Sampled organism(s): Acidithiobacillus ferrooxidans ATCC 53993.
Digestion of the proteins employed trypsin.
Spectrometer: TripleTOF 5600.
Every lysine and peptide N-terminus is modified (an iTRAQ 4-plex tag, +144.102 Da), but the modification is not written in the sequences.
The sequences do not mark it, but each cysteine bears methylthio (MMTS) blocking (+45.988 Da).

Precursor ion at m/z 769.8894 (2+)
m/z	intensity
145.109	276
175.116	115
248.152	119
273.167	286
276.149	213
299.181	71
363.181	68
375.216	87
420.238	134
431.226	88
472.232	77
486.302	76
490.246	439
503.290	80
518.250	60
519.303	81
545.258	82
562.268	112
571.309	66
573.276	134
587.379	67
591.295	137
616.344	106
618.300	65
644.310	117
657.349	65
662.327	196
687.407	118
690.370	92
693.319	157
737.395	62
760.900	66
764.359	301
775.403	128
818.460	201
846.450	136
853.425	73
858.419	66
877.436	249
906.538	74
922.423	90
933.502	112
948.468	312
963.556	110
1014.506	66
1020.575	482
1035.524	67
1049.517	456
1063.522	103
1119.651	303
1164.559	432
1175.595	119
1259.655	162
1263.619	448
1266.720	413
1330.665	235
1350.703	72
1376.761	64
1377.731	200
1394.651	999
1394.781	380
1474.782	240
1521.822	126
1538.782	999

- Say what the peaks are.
  175.116 y1+ +R | 562.268 y5+ | 693.319 y6+ +M | 764.359 y7+ +A | 877.436 y8+ +L | 948.468 y9+ +A | 1049.517 y10+ +T | 1164.559 y11+ +D | 1263.619 y12+ +V | 276.149 b1+ +M | 375.216 b2+ +V | 490.246 b3+ +D | 591.295 b4+ +T | 662.327 b5+ +A | 775.403 b6+ +L | 846.450 b7+ +A | 545.258 y5-NH3+ | 472.232 b3-H2O+ | 573.276 b4-H2O+ | 644.310 b5-H2O+ | 248.152 a1+ | 145.109 cleaved tag

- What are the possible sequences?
  MVDTALAMMGQAR (very high, 99%)

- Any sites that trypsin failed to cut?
  No missed sites.

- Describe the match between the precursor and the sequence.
  Calculated m/z: 769.8841; error: +6.9 ppm.

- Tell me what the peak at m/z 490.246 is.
  m/z 490.246 corresponds to b3+, i.e. the first 3 residues (MVD), charge 1+.